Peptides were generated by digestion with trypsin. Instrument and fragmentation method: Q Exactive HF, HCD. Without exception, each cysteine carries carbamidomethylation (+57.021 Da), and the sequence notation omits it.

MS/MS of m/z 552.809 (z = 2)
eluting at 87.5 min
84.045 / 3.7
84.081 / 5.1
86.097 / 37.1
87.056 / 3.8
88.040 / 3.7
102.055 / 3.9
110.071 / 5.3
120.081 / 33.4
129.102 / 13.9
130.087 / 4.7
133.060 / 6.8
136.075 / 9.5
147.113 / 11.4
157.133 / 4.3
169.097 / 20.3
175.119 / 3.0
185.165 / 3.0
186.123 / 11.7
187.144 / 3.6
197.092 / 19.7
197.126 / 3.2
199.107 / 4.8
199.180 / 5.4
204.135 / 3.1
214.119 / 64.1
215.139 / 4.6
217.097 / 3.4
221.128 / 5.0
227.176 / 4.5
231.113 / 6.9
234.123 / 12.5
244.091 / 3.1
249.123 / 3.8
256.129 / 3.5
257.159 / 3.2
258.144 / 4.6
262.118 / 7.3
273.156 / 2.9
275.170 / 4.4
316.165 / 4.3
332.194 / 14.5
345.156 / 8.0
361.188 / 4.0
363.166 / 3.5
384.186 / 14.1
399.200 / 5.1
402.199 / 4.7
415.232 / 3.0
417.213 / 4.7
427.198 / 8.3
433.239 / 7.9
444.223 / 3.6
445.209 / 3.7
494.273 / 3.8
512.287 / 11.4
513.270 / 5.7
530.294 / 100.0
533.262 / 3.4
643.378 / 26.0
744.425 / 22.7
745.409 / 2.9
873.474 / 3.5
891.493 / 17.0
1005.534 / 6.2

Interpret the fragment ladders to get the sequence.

The uncharged mass of the precursor at m/z 552.809 (2+) is 1103.603 Da.

In the y series, reading runs from the C-terminus and begins at water plus a proton (19.018):
y1 147.113: +128.095 = K
y2 275.170: +128.057 = Q
y3 332.194: +57.024 = G
y4 433.239: +101.045 = T
y5 530.294: +97.055 = P
y6 643.378: +113.084 = L/I
y7 744.425: +101.047 = T
y8 891.493: +147.068 = F
y9 1005.534: +114.041 = N
From the last y ion up to MH+: 99.08 = V

The b-ion series, read from the N-terminus, with a start of 1.007 (one proton):
b2 214.119: +213.112 = a gap that may be G + R, or N + V (this step gives no order)
b3 361.188: +147.069 = F

The peptide assignment is VNFTLPTGQK, for which the calculated mass is 1103.598 Da. Telling L from I takes more than these masses.

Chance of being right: 0.99
Fragment annotation: y1 (147.11) | y2 (275.17) | y3 (332.19) | y4 (433.24) | y5 (530.29) | y6 (643.38) | y7 (744.43) | y8 (891.49) | y9 (1005.53) | b2 (214.12) | b3 (361.19) | y1-18 (129.10) | y1-17 (130.09) | y2-18 (257.16) | y2-17 (258.14) | y4-18 (415.23) | y5-18 (512.29) | y5-17 (513.27) | b2-17 (197.09) | b4-18 (444.22) | b4-17 (445.21) | a2 (186.12) | internal TL-28 (187.14) | internal PT (199.11) | internal TL (215.14) | internal FT-28 (221.13) | internal FT-18 (231.11) | internal NF-28 (234.12) | internal FT (249.12) | internal PTG (256.13) | internal NF (262.12) | internal NFT-18 (345.16) | internal NFT (363.17) | internal PTGQ (384.19) | imm. Q-17 (84.05) | imm. K-17 (84.08) | imm. L/I (86.10) | imm. N (87.06) | imm. F (120.08)